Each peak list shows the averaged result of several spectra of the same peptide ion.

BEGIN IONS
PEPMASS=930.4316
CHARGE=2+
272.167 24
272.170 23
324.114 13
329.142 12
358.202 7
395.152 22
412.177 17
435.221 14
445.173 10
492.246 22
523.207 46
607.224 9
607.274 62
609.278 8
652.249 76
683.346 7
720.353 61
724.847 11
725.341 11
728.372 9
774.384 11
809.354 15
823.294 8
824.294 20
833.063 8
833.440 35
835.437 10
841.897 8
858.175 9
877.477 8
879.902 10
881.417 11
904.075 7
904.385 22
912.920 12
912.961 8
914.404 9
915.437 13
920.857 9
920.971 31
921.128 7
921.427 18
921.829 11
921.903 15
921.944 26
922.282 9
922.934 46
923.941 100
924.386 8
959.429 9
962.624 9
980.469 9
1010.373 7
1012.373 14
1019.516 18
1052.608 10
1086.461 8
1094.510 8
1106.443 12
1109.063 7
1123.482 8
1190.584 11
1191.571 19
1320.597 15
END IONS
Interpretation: QPDAQEN[Deamidated]GWLLDGYPR
Estimated probability: 0.99
Other possibilities: none
Calculated monoisotopic mass: 1858.8486 Da; Cleavages seen: 10 of 15; Source protein: Adenylate kinase, chloroplastic (ADK1, P43188); Taxon: Zea mays; Order taken from the database: Q1-A4, N7-G8, P15-R16
Labelled peaks: b6-NH3+ at 652.249; y5+ at 607.274; y6+ at 720.353; b5-NH3+ at 523.207; y7+ at 833.440; parent-H2O++ 13C at 921.944; y2+ at 272.170; b4-NH3+ at 395.152; y4+ at 492.246; b8-NH3+ at 824.294; y10+ at 1191.571; parent-H2O++ at 921.427; y8+ at 1019.516; b4+ at 412.177; parent-NH3++ at 921.903; y14-NH3++ at 809.354; y11+ at 1320.597; y3+ at 435.221; b3-NH3+ at 324.114; internal-AQE at 329.142; y12++ 13C at 725.341; y12++ at 724.847; b10-NH3+ at 1123.482; b8-H2O+ at 823.294; b9-NH3+ at 1010.373

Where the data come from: Source species: Zea mays. How were the ions fragmented? By CID.